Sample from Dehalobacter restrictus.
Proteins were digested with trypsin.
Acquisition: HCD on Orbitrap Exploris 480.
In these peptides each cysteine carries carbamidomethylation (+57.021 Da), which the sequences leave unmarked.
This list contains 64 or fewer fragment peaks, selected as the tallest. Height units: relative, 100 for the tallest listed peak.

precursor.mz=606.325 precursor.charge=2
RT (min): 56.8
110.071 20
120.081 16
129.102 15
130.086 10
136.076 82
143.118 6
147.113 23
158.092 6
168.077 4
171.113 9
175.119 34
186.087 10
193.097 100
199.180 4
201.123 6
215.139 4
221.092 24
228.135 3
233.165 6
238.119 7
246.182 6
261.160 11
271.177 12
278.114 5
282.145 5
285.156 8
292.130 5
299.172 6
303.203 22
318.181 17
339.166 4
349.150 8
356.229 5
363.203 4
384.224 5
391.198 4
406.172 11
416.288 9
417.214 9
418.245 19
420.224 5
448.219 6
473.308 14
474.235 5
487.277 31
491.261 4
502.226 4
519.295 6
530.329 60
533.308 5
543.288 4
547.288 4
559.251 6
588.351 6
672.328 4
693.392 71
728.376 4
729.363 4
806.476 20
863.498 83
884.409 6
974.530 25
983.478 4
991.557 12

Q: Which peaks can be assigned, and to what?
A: y1 (147.113) | y2 (246.182) | y3 (303.203) | y4 (416.288) | y5 (473.308) | y6 (530.329) | y7 (693.392) | y8 (806.476) | y9 (863.498) | y10 (991.557) | b2 (221.092) | b3 (349.150) | b4 (406.172) | y1-H2O (129.102) | y1-NH3 (130.086) | y10-NH3 (974.530) | b5-NH3 (502.226) | a2 (193.097) | int. GL-CO (143.118) | int. QG-CO (158.092) | int. GL (171.113) | int. QG (186.087) | int. GGL (228.135) | int. YGG (278.114) | int. GGLG (285.156) | int. YQ (292.130) | int. QGL (299.172) | int. GLYG (391.198) | Y immonium (136.076)

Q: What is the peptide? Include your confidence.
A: GYQGLYGGLGVK
Probability correct: 0.99